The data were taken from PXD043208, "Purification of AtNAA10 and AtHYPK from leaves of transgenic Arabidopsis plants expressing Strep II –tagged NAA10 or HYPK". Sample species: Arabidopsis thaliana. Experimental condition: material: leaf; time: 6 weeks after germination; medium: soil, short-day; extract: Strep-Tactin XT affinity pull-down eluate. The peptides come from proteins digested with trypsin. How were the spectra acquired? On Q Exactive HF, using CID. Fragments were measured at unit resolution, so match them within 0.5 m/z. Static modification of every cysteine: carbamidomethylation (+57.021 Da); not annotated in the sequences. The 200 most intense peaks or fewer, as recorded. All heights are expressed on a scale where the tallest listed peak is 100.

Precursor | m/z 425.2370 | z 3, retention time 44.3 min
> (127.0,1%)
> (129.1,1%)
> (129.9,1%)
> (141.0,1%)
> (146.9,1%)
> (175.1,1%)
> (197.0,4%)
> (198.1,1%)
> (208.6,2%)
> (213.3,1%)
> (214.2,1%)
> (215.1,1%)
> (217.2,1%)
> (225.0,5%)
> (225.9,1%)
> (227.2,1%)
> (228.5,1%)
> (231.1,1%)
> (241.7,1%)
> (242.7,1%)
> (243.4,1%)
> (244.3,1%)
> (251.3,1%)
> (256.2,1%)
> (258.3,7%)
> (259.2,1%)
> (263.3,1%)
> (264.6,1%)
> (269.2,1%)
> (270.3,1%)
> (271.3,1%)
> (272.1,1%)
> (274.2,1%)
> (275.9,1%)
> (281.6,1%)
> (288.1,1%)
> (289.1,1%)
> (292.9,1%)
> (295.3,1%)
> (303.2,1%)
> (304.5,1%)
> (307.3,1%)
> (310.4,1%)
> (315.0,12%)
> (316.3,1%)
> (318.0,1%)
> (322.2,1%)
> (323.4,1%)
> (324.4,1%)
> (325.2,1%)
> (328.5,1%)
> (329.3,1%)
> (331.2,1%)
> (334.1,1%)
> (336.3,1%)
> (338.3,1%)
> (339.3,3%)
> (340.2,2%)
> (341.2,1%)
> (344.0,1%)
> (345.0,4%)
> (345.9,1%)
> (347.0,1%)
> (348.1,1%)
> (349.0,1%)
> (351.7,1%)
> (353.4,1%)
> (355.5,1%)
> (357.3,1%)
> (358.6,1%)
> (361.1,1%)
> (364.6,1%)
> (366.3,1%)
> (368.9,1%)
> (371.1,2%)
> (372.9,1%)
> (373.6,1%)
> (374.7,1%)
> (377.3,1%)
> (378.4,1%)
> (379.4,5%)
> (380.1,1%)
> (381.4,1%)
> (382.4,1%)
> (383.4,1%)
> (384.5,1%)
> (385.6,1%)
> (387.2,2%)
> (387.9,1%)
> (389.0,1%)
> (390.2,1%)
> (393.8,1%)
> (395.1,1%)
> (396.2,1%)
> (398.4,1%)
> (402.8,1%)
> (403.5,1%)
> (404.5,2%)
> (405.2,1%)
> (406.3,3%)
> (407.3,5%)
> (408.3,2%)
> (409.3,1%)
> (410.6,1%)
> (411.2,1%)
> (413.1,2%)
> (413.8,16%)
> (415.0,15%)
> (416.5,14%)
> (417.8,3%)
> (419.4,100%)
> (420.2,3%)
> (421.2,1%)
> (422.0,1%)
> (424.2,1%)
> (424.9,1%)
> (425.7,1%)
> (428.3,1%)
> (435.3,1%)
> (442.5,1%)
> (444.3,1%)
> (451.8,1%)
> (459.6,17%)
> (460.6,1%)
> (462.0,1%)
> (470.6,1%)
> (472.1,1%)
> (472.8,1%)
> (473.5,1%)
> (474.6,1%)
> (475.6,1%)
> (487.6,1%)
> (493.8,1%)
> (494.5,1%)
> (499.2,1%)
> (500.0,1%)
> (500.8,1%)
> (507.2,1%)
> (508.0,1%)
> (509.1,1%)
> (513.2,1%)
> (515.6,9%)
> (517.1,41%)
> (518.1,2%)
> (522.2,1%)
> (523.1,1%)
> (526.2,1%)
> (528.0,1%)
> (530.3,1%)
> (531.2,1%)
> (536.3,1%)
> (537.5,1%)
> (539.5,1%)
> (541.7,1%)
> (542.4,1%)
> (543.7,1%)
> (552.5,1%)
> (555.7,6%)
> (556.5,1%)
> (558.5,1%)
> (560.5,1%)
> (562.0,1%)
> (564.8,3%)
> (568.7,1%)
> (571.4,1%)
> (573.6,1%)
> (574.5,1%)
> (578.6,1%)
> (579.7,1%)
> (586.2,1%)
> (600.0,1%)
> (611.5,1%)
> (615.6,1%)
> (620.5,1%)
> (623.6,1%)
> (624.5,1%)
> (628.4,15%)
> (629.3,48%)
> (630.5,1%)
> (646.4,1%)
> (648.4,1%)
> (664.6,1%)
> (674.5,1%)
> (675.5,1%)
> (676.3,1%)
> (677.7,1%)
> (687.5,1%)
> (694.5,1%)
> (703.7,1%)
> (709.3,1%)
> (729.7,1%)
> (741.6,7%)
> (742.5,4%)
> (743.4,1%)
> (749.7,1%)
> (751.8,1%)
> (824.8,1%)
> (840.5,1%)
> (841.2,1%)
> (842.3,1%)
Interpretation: QLDCELVIRK (moderate); else QLDCEIVIRK (very low)
Measured neutral mass: 1272.689 Da
Assignments (first sequence):
m/z 419.4: precursor-H2O+++
m/z 517.1: y8++ or b4
m/z 459.6: y7++
m/z 628.4: y5
m/z 416.5: y3
m/z 315.0: y5++ or b5-H2O++
m/z 515.6: y4
m/z 258.3: y4++
m/z 379.4: y6++
m/z 345.0: y8+++